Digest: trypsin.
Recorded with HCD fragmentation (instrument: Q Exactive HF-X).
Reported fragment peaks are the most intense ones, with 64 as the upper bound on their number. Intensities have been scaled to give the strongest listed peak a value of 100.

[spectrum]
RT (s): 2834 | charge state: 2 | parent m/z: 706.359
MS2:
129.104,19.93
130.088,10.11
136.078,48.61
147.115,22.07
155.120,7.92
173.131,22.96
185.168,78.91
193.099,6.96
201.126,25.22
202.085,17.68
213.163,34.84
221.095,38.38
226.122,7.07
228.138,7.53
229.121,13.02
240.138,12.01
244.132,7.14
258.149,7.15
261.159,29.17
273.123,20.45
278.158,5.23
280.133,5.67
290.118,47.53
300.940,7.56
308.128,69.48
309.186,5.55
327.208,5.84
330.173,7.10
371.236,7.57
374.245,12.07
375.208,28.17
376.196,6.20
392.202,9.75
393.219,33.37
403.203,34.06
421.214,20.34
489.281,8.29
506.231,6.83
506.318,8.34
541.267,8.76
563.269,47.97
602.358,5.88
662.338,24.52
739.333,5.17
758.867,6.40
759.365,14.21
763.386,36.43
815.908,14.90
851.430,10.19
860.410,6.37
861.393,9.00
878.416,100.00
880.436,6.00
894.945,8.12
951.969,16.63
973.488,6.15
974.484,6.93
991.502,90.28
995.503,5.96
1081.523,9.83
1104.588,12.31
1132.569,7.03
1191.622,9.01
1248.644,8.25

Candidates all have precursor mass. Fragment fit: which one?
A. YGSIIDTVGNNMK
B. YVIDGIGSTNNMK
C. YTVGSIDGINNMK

Choose A, YGSIIDTVGNNMK. b and y ions matched in the spectrum: 14 for A, 5 for B and 7 for C.

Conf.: 99%
Ion assignments: 129.10: y1-H2O; 130.09: y1-NH3; 136.08: immonium Y; 147.12: y1; 173.13: internal-SI-CO; 193.10: a2; 201.13: internal-SI; 221.10: b2; 229.12: internal-ID; 240.14: internal-GSI-H2O; 258.15: internal-GSI; 278.16: y2; 280.13: a3; 290.12: b3-H2O; 308.13: b3; 330.17: internal-IDT; 371.24: internal-GSII; 392.20: y3; 393.22: a4; 403.20: b4-H2O; 421.21: b4; 563.27: y5; 662.34: y6; 763.39: y7; 860.41: y8-H2O; 861.39: y8-NH3; 878.42: y8; 973.49: y9-H2O; 974.48: y9-NH3; 991.50: y9; 1104.59: y10; 1191.62: y11; 1248.64: y12